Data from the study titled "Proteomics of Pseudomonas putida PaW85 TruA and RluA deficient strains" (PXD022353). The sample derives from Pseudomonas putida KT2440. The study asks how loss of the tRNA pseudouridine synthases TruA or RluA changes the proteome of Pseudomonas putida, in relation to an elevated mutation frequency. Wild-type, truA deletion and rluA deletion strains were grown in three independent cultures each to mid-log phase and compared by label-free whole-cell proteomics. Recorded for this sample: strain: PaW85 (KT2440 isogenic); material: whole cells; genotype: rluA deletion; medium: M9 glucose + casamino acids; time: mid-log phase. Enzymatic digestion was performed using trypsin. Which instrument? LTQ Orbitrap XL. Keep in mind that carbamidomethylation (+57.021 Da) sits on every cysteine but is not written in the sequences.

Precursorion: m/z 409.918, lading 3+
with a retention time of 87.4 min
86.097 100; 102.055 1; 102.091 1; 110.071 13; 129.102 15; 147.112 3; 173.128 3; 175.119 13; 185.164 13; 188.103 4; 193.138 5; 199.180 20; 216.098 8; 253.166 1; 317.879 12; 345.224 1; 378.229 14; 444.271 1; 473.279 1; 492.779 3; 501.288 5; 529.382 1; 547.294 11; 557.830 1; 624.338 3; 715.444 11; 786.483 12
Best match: IINTAGEILRK
P(correct): 0.99
Elemental formula: C54H98N16O16 | Intensity explained: 66% | Bonds covered: 7 of 10 | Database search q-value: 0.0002 | Observed mass: 1226.732 Da | Order not shown by the fragments: G6-E7, I8-R10
Annotated peaks: 86.097 [Imm-L/I]; 102.055 [Imm-E]; 129.102 [y1-H2O]; 147.112 [y1]; 188.103 [internal NT-CO]; 199.180 [a2]; 216.098 [internal NT]; 444.271 [y8^2+]; 492.779 [y9-NH3^2+]; 501.288 [y9^2+]; 529.382 [y4]; 557.830 [y10^2+]; 715.444 [y6]; 786.483 [y7]